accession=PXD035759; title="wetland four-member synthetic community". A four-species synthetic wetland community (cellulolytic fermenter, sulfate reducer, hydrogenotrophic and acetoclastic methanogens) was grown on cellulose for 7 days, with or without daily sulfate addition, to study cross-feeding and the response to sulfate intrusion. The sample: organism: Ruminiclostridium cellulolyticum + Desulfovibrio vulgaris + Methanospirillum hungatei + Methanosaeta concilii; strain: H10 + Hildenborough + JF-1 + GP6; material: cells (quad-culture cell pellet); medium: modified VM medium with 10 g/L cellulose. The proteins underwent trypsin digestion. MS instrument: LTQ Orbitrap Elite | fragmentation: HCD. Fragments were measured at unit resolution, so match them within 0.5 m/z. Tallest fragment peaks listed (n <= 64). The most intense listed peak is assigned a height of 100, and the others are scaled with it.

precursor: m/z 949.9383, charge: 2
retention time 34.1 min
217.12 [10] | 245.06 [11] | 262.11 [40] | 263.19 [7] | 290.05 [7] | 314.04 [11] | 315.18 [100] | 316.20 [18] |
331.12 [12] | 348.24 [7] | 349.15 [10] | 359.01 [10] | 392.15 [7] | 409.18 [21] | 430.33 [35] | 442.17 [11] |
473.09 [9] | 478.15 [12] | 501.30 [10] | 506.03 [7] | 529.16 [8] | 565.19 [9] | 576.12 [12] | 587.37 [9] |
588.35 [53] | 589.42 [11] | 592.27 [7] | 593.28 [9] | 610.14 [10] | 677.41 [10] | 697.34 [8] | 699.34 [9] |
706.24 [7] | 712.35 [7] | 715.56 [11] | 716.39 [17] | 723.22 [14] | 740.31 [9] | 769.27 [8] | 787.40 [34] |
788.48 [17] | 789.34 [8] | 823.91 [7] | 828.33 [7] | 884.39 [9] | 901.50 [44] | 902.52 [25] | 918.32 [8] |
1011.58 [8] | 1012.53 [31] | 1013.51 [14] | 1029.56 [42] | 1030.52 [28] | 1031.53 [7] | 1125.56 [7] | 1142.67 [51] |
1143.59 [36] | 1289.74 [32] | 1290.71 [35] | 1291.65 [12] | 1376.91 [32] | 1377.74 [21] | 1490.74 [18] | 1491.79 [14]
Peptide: FNM[Oxidation]NSFLQNAQSADPAK (confidence 99%)
Chemical formula: C81H123N23O28S | Bonds covered: 13 of 16 | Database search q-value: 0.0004 | From protein: peptidylprolyl isomerase (Ccel_3089, B8I055) | Location: 61-77 | Protein's organism: Ruminiclostridium cellulolyticum | Precursor neutral mass: 1897.862 Da
Peak identities: 245.06 is b(2)-NH3, 262.11 is b(2), 315.18 is y(3), 392.15 is b(3)-NH3, 409.18 is b(3), 430.33 is y(4), 501.30 is y(5), 588.35 is y(6), 589.42 is y(6)+i, 592.27 is b(5)-H2O, 593.28 is b(5)-NH3, 610.14 is b(5), 699.34 is y(7)-NH3, 716.39 is y(7), 740.31 is b(6)-NH3, 787.40 is y(8), 788.48 is y(8)+i, 884.39 is y(9)-NH3, 901.50 is y(9), 902.52 is y(9)+i, 1011.58 is y(10)-H2O, 1012.53 is y(10)-NH3, 1013.51 is y(10)-NH3+i, 1029.56 is y(10), 1030.52 is y(10)+i, 1125.56 is y(11)-NH3, 1142.67 is y(11), 1143.59 is y(11)+i, 1289.74 is y(12), 1376.91 is y(13), 1377.74 is y(13)+i, 1490.74 is y(14), 1491.79 is y(14)+i